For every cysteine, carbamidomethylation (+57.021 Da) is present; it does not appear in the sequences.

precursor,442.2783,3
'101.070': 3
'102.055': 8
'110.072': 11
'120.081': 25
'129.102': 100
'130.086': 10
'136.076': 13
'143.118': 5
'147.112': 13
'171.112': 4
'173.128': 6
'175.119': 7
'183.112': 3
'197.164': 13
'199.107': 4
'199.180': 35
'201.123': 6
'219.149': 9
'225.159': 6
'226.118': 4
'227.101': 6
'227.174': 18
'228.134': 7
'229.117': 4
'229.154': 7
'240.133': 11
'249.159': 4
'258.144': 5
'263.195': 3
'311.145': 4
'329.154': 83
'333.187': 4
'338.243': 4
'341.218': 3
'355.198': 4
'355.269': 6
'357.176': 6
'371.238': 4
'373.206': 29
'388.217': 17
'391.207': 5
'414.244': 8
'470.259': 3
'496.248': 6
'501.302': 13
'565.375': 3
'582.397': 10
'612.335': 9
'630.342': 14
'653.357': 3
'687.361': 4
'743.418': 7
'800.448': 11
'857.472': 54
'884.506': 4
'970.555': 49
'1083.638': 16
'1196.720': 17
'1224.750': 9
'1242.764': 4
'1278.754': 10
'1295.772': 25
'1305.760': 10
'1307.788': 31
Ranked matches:
1. KLILGGLEKPEK - high
Modifications: none | Precursor error: +0.4 ppm | Backbone bonds with an ion: 10 of 11 | Measured neutral mass: 1323.813 Da
Identified fragments: {"147.11": "y1 +K", "373.21": "y3 +PE", "501.30": "y4 +K", "630.34": "y5 +E", "800.45": "y7 +GL", "857.47": "y8 +G", "970.56": "y9 +L", "1083.64": "y10 +I", "1196.72": "y11 +L", "355.27": "b3 +KLI", "582.40": "b6 +LGG", "129.10": "y1-18", "130.09": "y1-17", "258.14": "y2-18", "355.20": "y3-18", "612.34": "y5-18", "225.16": "b2-17", "338.24": "b3-17", "565.38": "b6-17", "228.13": "internal LGG", "341.22": "internal ILGG", "357.18": "internal GGLE", "102.06": "immonium E"}

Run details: The sample is from Mus musculus. Digestion protocol: none (no protease). MS instrument: Q Exactive.